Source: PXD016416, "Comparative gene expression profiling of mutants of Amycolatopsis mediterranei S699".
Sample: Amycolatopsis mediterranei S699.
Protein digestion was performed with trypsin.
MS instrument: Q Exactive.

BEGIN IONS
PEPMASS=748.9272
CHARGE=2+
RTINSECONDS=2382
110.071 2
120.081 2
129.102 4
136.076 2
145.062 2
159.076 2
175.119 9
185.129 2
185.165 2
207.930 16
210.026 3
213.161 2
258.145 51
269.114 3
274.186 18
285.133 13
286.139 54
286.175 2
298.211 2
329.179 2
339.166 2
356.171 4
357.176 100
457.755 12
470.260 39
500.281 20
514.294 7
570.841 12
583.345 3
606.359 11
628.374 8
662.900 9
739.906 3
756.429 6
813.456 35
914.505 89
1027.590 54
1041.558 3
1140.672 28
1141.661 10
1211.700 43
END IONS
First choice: D[Carbamidomethyl]LALITGQKPEVR [55%]; [Carbamidomethyl]-DLALITGQKPEVR [30%]
Positional isomers that this scan does not fully resolve.
Protein: Large ribosomal subunit protein uL5 (rplE, A0A9R0NRD2)
Neutral mass: 1495.840 Da
Annotation, assuming the first: 175.119: y1, 274.186: y2, 500.281: y4, 628.374: y5, 756.429: y6, 813.456: y7, 914.505: y8, 457.755: y8^2+, 1027.590: y9, 514.294: y9^2+, 1140.672: y10, 570.841: y10^2+, 1211.700: y11, 606.359: y11^2+, 662.900: y12^2+, 286.139: b2, 357.176: b3, 470.260: b4, 583.345: b5, 339.166: b3-H2O, 145.062: a1, 258.145: a2, 329.179: a3, 159.076: int. TG, 185.129: int. LA, 298.211: int. LAL